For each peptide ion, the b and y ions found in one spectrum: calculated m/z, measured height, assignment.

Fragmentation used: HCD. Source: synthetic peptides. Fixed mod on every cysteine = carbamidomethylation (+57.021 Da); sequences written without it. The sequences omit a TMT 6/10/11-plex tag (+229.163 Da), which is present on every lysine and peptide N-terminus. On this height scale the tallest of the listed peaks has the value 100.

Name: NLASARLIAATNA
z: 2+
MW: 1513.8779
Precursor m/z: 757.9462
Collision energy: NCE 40
204.098 → 19 [y2]
305.146 → 10 [y3]
344.213 → 100 [b1]
421.756 → 44 [b6(2+)]
457.297 → 53 [b2]
478.298 → 15 [b7(2+)]
528.334 → 60 [b3]
534.840 → 23 [b8(2+)]
570.359 → 29 [b9(2+)]
605.877 → 26 [b10(2+)]
615.366 → 39 [b4]
656.401 → 18 [b11(2+)]
686.403 → 20 [b5]
713.422 → 25 [b12(2+)]
842.505 → 5 [b6]
900.526 → 7 [y9]
955.589 → 6 [b7]
987.558 → 16 [y10]
1058.595 → 27 [y11]
1171.679 → 27 [y12]

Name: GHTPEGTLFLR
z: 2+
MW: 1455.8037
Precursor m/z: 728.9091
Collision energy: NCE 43
175.119 → 100 [y1]
287.192 → 75 [b1]
288.203 → 15 [y2]
376.200 → 8 [b5(2+)]
404.711 → 21 [b6(2+)]
424.251 → 78 [b2]
435.271 → 10 [y3]
455.235 → 13 [b7(2+)]
511.777 → 6 [b8(2+)]
525.298 → 67 [b3]
548.355 → 10 [y4]
706.425 → 47 [y6]
751.394 → 10 [b5]
808.415 → 6 [b6]
835.467 → 8 [y7]
909.463 → 10 [b7]
932.520 → 59 [y8]
1022.547 → 6 [b8]
1033.568 → 10 [y9]
1170.627 → 5 [y10]

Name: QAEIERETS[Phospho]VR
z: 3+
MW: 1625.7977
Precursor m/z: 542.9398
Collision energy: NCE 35
175.119 → 50 [y1]
274.187 → 56 [y2]
358.229 → 9 [b1]
429.266 → 12 [b2]
478.772 → 11 [b6(2+)]
543.293 → 100 [b7(2+)]
558.308 → 47 [b3]
593.817 → 5 [b8(2+)]
671.393 → 13 [b4]
800.435 → 7 [b5]

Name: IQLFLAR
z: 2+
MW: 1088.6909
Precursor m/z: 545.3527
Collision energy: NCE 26
175.119 → 100 [y1]
246.156 → 7 [y2]
343.254 → 40 [b1]
359.240 → 6 [y3]
471.313 → 18 [b2]
506.309 → 11 [y4]
584.397 → 21 [b3]
619.393 → 16 [y5]
731.465 → 52 [b4]
747.451 → 53 [y6]
844.549 → 57 [b5]
915.586 → 76 [b6]

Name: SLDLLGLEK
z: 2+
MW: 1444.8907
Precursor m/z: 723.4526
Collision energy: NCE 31
317.202 → 12 [b1]
376.276 → 41 [y1]
430.286 → 13 [b2]
505.318 → 15 [y2]
545.313 → 100 [b3]
618.402 → 10 [y3]
658.397 → 32 [b4]
675.424 → 54 [y4]
771.481 → 45 [b5]
788.508 → 29 [y5]
828.503 → 12 [b6]
901.592 → 81 [y6]
941.587 → 13 [b7]
1016.619 → 22 [y7]
1070.630 → 21 [b8]
1129.703 → 14 [y8]

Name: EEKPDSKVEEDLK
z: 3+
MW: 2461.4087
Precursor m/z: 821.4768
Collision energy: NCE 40
359.213 → 26 [b1]
376.276 → 41 [y1]
423.260 → 5 [b3(2+)]
488.255 → 29 [b2]
489.360 → 100 [y2]
529.300 → 31 [b5(2+)]
572.816 → 2 [b6(2+)]
604.387 → 18 [y3]
659.903 → 4 [y7(2+)]
703.419 → 48 [y8(2+)]
733.429 → 17 [y4]
751.445 → 15 [b7(2+)]
800.979 → 7 [b8(2+)]
809.459 → 15 [y10(2+)]
845.513 → 39 [b3]
862.472 → 21 [y5]
865.501 → 11 [b9(2+)]
930.022 → 7 [b10(2+)]
942.566 → 2 [b4]
961.540 → 16 [y6]
987.535 → 45 [b11(2+)]
1044.077 → 6 [b12(2+)]
1052.609 → 7 [y12(2+)]
1057.593 → 62 [b5]
1144.625 → 23 [b6]
1318.798 → 4 [y7]
1405.830 → 12 [y8]
1520.857 → 2 [y9]
1617.910 → 7 [y10]

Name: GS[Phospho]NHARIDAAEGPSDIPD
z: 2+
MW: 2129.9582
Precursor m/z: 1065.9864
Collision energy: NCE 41
231.098 → 100 [y2]
287.192 → 19 [b1]
344.182 → 4 [y3]
616.293 → 5 [b9(2+)]
716.333 → 5 [b11(2+)]
894.399 → 4 [b15(2+)]

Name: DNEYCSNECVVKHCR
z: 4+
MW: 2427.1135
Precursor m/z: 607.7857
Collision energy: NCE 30
175.119 → 4 [y1]
236.608 → 3 [y3(2+)]
335.150 → 5 [y2]
345.197 → 4 [b1]
396.549 → 4 [y7(3+)]
415.237 → 8 [y4(2+)]
439.564 → 3 [y8(3+)]
459.240 → 15 [b2]
464.771 → 18 [y5(2+)]
472.209 → 5 [y3]
477.578 → 3 [y9(3+)]
506.589 → 5 [y10(3+)]
514.305 → 17 [y6(2+)]
559.932 → 9 [y11(3+)]
588.283 → 100 [b3]
594.321 → 51 [y7(2+)]
614.287 → 3 [y12(3+)]
658.842 → 33 [y8(2+)]
715.863 → 32 [y9(2+)]
751.346 → 58 [b4]
759.379 → 71 [y10(2+)]
829.466 → 1 [y4]
839.395 → 38 [y11(2+)]
911.377 → 8 [b5]
920.926 → 3 [y12(2+)]
998.409 → 3 [b6]
1112.452 → 2 [b7]
1241.494 → 2 [b8]